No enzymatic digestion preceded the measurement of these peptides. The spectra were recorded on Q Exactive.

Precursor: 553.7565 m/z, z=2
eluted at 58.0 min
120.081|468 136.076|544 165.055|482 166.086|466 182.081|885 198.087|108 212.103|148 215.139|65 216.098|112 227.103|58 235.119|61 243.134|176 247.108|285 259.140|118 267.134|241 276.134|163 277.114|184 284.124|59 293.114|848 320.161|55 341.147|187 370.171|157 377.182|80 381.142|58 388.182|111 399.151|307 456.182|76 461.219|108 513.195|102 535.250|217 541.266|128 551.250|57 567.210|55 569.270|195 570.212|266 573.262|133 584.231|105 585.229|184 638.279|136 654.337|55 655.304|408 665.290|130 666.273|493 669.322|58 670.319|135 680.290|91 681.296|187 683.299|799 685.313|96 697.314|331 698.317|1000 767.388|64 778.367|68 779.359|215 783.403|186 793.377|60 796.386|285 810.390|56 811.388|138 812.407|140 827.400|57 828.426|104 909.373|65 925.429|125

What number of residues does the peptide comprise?
A total of 10 residues.

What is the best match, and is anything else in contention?
NPEGDGLLEY (0.99)

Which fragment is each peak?
y1 +Y at 182.081, b2 +NP at 212.103, b3 +E at 341.147, b5 +GD at 513.195, b6 +G at 570.212, b7 +L at 683.299, b8 +L at 796.386, b9 +E at 925.429, y2-18 at 293.114, b4-17 at 381.142, b7-18 at 665.290, b7-17 at 666.273, b8-18 at 778.367, b8-17 at 779.359, a7 at 655.304, PEG internal at 284.124, PEGD internal at 399.151, Imm-Y at 136.076

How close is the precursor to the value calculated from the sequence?
That is an error of +5.1 ppm, since the calculated m/z is 553.7537.

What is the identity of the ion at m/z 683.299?
mz=683.299; ion=b7; description=the first 7 residues (NPEGDGL), charge 1+

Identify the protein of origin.
Protein AF1q (MLLT11, Q13015), residues 60 to 69.

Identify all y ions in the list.
y1.